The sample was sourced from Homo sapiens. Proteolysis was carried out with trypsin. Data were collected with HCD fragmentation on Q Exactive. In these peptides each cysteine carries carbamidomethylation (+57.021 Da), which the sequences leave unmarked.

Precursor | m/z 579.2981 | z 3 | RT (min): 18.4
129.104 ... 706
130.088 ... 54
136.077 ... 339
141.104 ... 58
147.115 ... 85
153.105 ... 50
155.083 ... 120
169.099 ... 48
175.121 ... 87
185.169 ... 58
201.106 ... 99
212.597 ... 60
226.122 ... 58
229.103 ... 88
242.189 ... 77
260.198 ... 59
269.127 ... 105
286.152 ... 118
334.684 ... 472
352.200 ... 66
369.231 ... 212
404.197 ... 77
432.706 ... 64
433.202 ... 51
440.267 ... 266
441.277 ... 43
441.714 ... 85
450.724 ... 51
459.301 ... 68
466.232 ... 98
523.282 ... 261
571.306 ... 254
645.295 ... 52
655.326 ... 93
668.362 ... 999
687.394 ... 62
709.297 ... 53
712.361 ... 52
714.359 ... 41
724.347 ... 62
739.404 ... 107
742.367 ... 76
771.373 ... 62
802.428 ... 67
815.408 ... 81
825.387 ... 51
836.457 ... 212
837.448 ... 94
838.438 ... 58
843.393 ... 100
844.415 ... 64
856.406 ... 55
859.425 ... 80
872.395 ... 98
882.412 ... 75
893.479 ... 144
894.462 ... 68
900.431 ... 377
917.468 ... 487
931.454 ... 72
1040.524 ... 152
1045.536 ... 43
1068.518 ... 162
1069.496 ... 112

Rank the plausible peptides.
ERPGTNSTGPAPMAPPR
Probability correct: 99%

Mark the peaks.
mz,ion
668.362,y6
334.684,y6++
900.431,b9
440.267,y4
571.306,y5
836.457,y8
369.231,y3
1068.518,b11
1040.524,a11
893.479,y9
155.083,PG internal
286.152,b2
739.404,y7
269.127,b2-NH3
843.393,b8
201.106,PM-CO internal
655.326,b6
229.103,PM internal
175.121,y1
441.714,b9-H2O++
815.408,a8
742.367,b7
882.412,b9-H2O
352.200,y3-NH3
724.347,b7-H2O
141.104,PA-CO internal
226.122,GPA internal
825.387,b8-H2O
450.724,b9++
169.099,PA internal
714.359,a7

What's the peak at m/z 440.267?
The signal at m/z 440.267 corresponds to y4, namely the last 4 residues (APPR), charge 1+.

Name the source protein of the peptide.
Transcription intermediary factor 1-beta (TRIM28, Q13263), residues 411 to 427.